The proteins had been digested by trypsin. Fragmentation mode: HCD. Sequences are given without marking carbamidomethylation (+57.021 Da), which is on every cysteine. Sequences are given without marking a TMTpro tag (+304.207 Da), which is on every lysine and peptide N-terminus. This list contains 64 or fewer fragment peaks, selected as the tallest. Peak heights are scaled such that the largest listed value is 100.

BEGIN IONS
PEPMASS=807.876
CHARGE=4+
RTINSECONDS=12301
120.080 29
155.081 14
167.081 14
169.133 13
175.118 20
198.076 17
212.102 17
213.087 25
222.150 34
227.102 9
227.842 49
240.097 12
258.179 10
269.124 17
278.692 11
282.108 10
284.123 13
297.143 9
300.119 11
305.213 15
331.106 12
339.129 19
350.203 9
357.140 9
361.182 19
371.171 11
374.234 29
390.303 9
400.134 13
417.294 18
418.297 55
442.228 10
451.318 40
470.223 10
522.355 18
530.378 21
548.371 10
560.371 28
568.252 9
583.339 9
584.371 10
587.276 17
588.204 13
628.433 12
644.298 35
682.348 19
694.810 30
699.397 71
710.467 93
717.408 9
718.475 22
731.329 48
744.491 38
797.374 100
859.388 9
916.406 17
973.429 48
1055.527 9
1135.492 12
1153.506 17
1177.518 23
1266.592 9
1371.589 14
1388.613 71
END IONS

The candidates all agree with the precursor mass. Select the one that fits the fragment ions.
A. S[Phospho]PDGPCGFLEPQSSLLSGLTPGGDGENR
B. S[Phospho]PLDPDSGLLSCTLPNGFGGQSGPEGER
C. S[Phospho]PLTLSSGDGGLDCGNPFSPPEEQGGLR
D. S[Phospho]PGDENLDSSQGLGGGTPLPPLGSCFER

Best fit: B
Looking at matched b and y ions, we get 1 for A, 15 for B, 2 for C and 1 for D.

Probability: 99%
Annotation: 120.080 imm(F), 155.081 int. GP, 175.118 y_1, 212.102 int. PN, 213.087 int. DP, 227.102 int. PE, 269.124 int. PNG, 282.108 int. PDS-H2O, 284.123 int. GPE, 300.119 int. PDS, 305.213 tag ion, 357.140 int. PDSG, 361.182 y_3, 470.223 int. PDSGL, 584.371 b_3-H3PO4, 587.276 y_5, 644.298 y_6, 682.348 b_3, 694.810 y_14++, 699.397 b_4-H3PO4, 731.329 y_7, 797.374 b_4, 859.388 y_8, 916.406 y_9, 973.429 y_10, 1055.527 b_8-H3PO4, 1135.492 b_8-H2O, 1153.506 b_8, 1177.518 y_12, 1266.592 b_9, 1371.589 y_14-NH3, 1388.613 y_14